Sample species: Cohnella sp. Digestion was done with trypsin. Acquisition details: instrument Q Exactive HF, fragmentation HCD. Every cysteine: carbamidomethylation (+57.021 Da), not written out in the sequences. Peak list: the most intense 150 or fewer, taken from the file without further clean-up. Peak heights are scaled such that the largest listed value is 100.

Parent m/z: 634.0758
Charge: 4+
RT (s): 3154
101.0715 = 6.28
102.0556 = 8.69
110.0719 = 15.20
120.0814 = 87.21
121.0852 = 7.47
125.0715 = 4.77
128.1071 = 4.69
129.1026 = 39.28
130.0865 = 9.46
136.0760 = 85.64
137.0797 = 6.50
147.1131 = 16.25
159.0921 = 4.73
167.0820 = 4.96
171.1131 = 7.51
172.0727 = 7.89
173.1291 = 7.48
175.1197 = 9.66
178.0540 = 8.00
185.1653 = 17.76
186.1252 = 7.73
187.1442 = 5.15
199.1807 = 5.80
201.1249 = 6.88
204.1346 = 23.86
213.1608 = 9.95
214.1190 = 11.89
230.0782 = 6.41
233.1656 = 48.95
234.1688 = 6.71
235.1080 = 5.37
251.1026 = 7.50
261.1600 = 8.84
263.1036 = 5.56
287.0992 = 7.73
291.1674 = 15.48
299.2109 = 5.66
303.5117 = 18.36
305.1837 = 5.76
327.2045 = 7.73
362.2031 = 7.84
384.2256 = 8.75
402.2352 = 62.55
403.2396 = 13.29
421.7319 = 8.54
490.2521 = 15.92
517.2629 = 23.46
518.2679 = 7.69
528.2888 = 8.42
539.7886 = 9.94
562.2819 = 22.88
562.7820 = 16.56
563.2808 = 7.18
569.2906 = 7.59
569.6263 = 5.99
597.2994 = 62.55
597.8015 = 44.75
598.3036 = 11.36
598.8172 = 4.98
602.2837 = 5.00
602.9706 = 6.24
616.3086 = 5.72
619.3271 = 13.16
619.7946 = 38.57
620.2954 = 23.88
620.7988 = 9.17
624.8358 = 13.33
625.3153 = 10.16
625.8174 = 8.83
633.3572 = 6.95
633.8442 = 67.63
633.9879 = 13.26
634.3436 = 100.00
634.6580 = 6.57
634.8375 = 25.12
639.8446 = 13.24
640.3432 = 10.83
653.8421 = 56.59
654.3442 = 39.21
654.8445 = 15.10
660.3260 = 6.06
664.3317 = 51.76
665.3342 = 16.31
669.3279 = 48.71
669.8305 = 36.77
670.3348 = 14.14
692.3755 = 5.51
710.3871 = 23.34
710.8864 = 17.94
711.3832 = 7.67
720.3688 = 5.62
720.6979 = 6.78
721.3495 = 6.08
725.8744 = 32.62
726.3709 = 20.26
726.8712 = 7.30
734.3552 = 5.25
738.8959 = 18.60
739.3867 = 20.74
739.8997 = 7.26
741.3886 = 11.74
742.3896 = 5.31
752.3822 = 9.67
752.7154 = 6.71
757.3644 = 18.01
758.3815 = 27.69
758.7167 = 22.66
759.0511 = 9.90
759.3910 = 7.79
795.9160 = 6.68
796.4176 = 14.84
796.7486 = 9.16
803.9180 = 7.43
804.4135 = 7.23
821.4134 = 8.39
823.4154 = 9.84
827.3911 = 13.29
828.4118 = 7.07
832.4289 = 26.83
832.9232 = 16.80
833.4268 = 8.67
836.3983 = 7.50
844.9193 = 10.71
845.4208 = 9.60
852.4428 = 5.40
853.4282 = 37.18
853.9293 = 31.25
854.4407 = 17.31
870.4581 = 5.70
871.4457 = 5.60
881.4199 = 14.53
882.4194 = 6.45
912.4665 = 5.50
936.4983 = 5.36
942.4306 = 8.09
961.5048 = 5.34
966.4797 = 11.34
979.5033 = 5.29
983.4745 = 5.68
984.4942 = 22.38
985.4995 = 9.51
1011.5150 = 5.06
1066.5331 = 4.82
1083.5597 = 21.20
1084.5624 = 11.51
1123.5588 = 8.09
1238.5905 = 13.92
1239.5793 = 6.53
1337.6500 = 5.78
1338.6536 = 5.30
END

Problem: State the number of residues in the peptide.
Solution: It has 26 residues.

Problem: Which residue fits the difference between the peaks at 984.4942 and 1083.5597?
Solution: Gap of 99.0655 observed, consistent with residue mass 99.0684 for valine (V).

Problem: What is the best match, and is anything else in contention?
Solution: FIGGHGTSIGGVIVDGGKFDWAASGK
Probability: 0.99

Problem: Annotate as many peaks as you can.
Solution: 147.1131 (y1) | 204.1346 (y2) | 291.1674 (y3) | 362.2031 (y4) | 619.3271 (y6) | 734.3552 (y7) | 881.4199 (y8) | 1066.5331 (y10) | 1123.5588 (y11) | 562.2819 (y11(2+)) | 1238.5905 (y12) | 619.7946 (y12(2+)) | 1337.6500 (y13) | 669.3279 (y13(2+)) | 725.8744 (y14(2+)) | 803.9180 (y16(2+)) | 832.4289 (y17(2+)) | 1011.5150 (y21(2+)) | 720.3688 (y22(3+)) | 739.3867 (y23(3+)) | 758.3815 (y24(3+)) | 261.1600 (b2) | 569.2906 (b6) | 757.3644 (b8) | 870.4581 (b9) | 984.4942 (b11) | 1083.5597 (b12) | 598.8172 (b13(2+)) | 129.1026 (y1-18) | 130.0865 (y1-17) | 186.1252 (y2-18) | 660.3260 (y13-18(2+)) | 823.4154 (y17-18(2+)) | 852.4428 (b9-18) | 966.4797 (b11-18) | 233.1656 (a2) | 171.1131 (int(IG)) | 173.1291 (int(SI-28)) | 185.1653 (int(VI-28)) | 201.1249 (int(SI)) | 213.1608 (int(VI)) | 214.1190 (int(GGV)) | 230.0782 (int(DGG)) | 235.1080 (int(FD-28)) | 263.1036 (int(FD)) | 327.2045 (int(IGGV)) | 110.0719 (Imm-H) | 120.0814 (Imm-F) | 159.0921 (Imm-W) | 121.0852 (Imm-F iso1) | 234.1688 (a2 iso1) | 562.7820 (y11(2+) iso1) | 563.2808 (y11(2+) iso2) | 620.2954 (y12(2+) iso1) | 620.7988 (y12(2+) iso2) | 669.8305 (y13(2+) iso1) | 670.3348 (y13(2+) iso2) | 720.6979 (y22(3+) iso1) | 726.3709 (y14(2+) iso1) | 726.8712 (y14(2+) iso2) | 758.7167 (y24(3+) iso1) | 759.0511 (y24(3+) iso2) | 759.3910 (y24(3+) iso3) | 804.4135 (y16(2+) iso1) | 832.9232 (y17(2+) iso1) | 833.4268 (y17(2+) iso2) | 882.4194 (y8 iso1) | 985.4995 (b11 iso1) | 1084.5624 (b12 iso1) | 1338.6536 (y13 iso1)

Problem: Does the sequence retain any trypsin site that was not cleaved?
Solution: 1 found, after K18.

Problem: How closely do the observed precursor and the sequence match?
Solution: theoretical_mz=634.0763; error=-0.8 ppm.